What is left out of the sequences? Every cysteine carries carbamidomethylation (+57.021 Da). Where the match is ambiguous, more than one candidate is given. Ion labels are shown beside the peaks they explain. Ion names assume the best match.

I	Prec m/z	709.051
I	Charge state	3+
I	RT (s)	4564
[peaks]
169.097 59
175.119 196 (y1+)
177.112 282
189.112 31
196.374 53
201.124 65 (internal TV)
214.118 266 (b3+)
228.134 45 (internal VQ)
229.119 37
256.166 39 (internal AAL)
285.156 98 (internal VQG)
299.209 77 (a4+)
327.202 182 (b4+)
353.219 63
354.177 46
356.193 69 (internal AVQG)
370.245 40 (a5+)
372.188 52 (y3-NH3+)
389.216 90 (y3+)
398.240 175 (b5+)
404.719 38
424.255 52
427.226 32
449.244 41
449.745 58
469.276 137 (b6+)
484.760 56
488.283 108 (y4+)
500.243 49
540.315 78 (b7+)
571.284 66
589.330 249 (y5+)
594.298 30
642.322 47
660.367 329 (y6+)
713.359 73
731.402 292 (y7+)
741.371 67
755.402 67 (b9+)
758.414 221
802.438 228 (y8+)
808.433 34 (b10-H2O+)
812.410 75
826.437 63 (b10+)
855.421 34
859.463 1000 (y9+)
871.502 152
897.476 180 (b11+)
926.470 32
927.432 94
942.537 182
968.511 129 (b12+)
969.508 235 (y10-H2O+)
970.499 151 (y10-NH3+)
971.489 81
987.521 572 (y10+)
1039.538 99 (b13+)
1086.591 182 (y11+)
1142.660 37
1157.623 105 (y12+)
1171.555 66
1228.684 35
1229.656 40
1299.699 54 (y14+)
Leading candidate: AAALAAAQSAAAAVQGAAATVVDR - almost certain
Explained intensity: 72%
Cleavages seen: 19 of 23
Protein: tRNA-binding domain-containing protein (SMACR_01042, A0A8S8ZTN3)
Position in protein: 136-159
Taxon: Sordaria macrospora
Residues the ladder does not order: Q8-S9, V22-D23
Apparently also in the isolation window: VM[Oxidation]MLDAFGGFASR, 2+, precursor 709.33. Ions: 594.298 is y6+ | 741.371 is y7+ | 927.432 is y9+ | 1171.555 is y11+

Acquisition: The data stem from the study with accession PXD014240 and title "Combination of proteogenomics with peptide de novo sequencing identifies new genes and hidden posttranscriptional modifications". The sample derives from Sordaria macrospora. Recorded for this sample: strain: R19027 (wild type); genotype: wild type; genome: PRJNA391581; material: mycelium; time: 7 days; medium: BMM liquid medium; method: trypsin digestion, pH 8. Proteins were digested with trypsin.